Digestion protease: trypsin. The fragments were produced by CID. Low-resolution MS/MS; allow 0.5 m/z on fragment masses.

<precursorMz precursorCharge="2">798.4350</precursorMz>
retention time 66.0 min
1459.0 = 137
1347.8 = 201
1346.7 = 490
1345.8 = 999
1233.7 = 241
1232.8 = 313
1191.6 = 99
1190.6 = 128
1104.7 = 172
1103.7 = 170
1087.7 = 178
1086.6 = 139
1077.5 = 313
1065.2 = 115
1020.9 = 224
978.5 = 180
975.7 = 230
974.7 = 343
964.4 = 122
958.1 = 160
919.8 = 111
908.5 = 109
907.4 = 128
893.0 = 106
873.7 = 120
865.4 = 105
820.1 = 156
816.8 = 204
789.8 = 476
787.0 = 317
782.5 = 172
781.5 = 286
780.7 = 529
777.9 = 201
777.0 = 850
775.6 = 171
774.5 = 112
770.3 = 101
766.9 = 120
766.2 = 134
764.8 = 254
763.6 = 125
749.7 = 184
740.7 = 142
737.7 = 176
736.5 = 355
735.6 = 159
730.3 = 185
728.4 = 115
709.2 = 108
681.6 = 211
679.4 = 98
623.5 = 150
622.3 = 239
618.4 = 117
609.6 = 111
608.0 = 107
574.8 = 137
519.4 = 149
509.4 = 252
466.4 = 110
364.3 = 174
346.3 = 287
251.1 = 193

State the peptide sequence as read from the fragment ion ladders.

The precursor ion (m/z 798.4350, charge 2+) has a neutral mass of 1594.855 Da.

y series, read from the C-terminus, starting from water plus a proton (19.018):
y 519.4: +500.4 = a gap (residues unknown)
y 618.4: +99.0 = V
y 974.7: +356.3 = a gap (residues unknown)
y 1103.7: +129.0 = E
y 1232.8: +129.1 = E
y 1345.8: +113.0 = L/I
y 1459.0: +113.2 = L/I
From the end of the y ladder to the whole peptide (MH+): 136.9 = H

Beginning at a proton (1.007), read the b ions from the N-terminus:
b2 251.1: +250.1 = possibly C + F, or C + M(+15.99), or H + L/I, or S + Y
b3 364.3: +113.2 = L/I
b5 622.3: +258.0 = a gap consistent with E + E
b6 679.4: +57.1 = G
b8 907.4: +228.0 = possibly D + L/I, or E + V, or M + P, or N + N
b9 978.5: +71.1 = A
b10 1077.5: +99.0 = V
b11 1190.6: +113.1 = L/I
Spacing between the final b ion and MH+ minus water: 387.3 = a gap (residues unknown)

Sequence with mass gaps: HLLEEG(228.0 Da)AVL(387.3 Da). L = Leu or Ile.

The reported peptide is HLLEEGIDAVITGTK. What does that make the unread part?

228.0 Da is ID, whose residues add up to 228.111.
387.3 Da is TGTK, whose residues add up to 387.212.
Its calculated mass is 1594.857 Da, and the precursor gives 1594.855.

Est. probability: 99%
Identified fragments: 1345.8 y13, 1346.7 y13 isotope, 789.8 precursor-H2O++, 974.7 y10, 1077.5 b10, 1232.8 y12, 346.3 b3-H2O, 1233.7 y12 isotope, 622.3 b5, 975.7 y10 isotope, 251.1 b2, 978.5 b9, 364.3 b3, 1103.7 y11, 519.4 y5, 1086.6 y11-NH3, 1459.0 y14, 1190.6 b11, 907.4 b8, 618.4 y6, 774.5 b7-H2O, 1191.6 b11 isotope, 679.4 b6